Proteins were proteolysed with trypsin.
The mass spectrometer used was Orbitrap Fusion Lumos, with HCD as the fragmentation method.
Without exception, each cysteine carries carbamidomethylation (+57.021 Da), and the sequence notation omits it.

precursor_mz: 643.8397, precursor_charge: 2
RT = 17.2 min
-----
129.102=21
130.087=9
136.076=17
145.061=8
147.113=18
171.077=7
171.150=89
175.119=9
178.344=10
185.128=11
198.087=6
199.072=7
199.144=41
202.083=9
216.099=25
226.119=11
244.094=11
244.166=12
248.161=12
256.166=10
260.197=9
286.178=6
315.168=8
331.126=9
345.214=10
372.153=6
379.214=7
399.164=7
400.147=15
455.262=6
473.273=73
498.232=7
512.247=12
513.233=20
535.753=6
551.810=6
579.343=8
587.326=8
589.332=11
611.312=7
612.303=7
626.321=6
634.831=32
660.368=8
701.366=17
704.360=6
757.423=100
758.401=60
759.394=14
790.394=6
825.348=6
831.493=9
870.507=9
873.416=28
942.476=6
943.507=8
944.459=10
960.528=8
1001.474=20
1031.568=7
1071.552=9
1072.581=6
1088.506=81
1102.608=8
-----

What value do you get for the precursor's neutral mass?
1285.665 Da, calculated as (m/z − 1.00728) × 2.

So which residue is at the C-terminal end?
Lysine (K)

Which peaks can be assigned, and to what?
y1 (147.113), y2 (260.197), y6 (589.332), y7 (660.368), y8 (757.423), y8++ (379.214), y9 (870.507), b2 (216.099), y1-H2O (129.102), y1-NH3 (130.087), b2-H2O (198.087), b2-NH3 (199.072), b4-H2O (399.164), b4-NH3 (400.147), b5-H2O (512.247), b5-NH3 (513.233), precursor-H2O++ (634.831), GSG internal (202.083), PAG internal (226.119), SNL internal (315.168), PAGSGQ internal (498.232)

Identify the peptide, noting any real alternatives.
{"QSSNLPAGSGQLK": "almost certain, 99%"}

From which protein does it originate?
Flocculation protein (DUF1296) (At3g07660, Q0WUY5), residues 165 to 177; it is shared, with other genes numbering 3.

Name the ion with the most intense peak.
What appears at m/z 757.423 is y8, namely the last 8 residues (PAGSGQLK), charge 1+.

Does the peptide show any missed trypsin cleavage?
None were missed.